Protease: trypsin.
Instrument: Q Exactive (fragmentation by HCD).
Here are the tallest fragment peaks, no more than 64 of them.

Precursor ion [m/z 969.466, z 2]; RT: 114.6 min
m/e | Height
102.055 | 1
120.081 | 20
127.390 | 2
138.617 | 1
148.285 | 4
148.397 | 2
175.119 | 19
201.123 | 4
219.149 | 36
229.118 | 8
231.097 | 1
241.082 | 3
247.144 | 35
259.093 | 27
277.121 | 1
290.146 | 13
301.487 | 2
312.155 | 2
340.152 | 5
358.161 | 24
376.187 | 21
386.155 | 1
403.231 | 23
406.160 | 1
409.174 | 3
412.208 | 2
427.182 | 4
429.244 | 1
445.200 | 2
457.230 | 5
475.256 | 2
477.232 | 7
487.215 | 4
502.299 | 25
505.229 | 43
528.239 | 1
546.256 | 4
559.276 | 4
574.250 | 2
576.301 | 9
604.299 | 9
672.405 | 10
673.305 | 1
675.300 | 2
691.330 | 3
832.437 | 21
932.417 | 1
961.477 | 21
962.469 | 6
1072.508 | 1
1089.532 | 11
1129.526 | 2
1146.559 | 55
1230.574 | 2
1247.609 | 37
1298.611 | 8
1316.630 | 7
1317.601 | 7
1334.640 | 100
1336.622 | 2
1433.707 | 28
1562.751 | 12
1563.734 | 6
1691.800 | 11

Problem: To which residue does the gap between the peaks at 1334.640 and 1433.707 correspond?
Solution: The residue matching the gap of 99.067 is valine (V), residue mass 99.068.

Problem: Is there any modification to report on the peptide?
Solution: Yes. Modification entry: carbamidomethylation on C11.

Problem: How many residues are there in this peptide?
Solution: Residues: 17.

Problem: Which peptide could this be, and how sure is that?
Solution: FVEEVSTGQEC(+57.02)GIVLDR - very high

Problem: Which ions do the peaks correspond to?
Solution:
imm. E: 102.055
imm. F: 120.081
y1: 175.119
int(VE-CO): 201.123
a2: 219.149
int(VE): 229.118
int(EE-CO): 231.097
int(EE-H2O): 241.082
b2: 247.144
int(EE): 259.093
y2: 290.146
int(VEE-H2O): 340.152
int(VEE): 358.161
b3: 376.187
y3: 403.231
int(VEEV): 457.230
a4: 477.232
b4-H2O: 487.215
y4: 502.299
b4: 505.229
a5: 576.301
b5: 604.299
y6: 672.405
b6: 691.330
y7: 832.437
y8: 961.477
y9-NH3: 1072.508
y9: 1089.532
y10-NH3: 1129.526
y10: 1146.559
y11-NH3: 1230.574
y11: 1247.609
y12-H2O: 1316.630
y12-NH3: 1317.601
y12: 1334.640
y13: 1433.707
y14: 1562.751
y15: 1691.800

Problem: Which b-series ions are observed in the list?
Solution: b2, b3, b4, b5 and b6.